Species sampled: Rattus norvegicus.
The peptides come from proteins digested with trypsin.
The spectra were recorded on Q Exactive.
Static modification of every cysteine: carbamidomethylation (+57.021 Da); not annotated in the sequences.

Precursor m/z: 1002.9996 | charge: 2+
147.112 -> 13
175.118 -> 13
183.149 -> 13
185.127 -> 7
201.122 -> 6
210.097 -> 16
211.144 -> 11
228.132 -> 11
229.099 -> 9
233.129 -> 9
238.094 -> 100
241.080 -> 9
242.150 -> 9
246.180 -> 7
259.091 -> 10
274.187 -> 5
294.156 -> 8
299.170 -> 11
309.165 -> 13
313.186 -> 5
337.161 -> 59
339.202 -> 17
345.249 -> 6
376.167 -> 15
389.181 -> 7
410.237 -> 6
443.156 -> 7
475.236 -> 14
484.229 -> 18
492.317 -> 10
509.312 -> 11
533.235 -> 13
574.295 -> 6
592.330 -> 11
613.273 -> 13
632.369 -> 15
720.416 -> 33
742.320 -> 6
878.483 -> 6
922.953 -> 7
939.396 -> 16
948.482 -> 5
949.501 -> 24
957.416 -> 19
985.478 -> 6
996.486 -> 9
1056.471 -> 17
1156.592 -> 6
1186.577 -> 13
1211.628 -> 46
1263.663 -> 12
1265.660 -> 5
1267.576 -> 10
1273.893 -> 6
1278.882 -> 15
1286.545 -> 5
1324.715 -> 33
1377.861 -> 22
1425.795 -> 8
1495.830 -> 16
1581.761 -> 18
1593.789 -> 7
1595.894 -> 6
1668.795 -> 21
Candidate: [+43.0058]-GHVFEESQVAGTPMFVVK (85%)
Calculated monoisotopic mass: 2003.9775 Da; Explained intensity: 52%; Bonds covered: 13 of 17; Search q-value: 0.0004
Annotation: 238.094 is b2; 337.161 is b3; 720.416 is y6; 949.501 is y9; 957.416 is b8; 484.229 is b4; 1056.471 is b9; 939.396 is b8-H2O; 210.097 is a2; 376.167 is internal-PMF; 475.236 is internal-PMFV; 309.165 is a3; 613.273 is b5; 147.112 is y1; 1263.663 is y12; 228.132 is internal-QV; 299.170 is internal-QVA; 259.091 is internal-EE; 1267.576 is b12-H2O; 492.317 is y4; 229.099 is internal-PM; 241.080 is internal-EE-H2O; 246.180 is y2; 345.249 is y3; 742.320 is b6; 878.483 is y8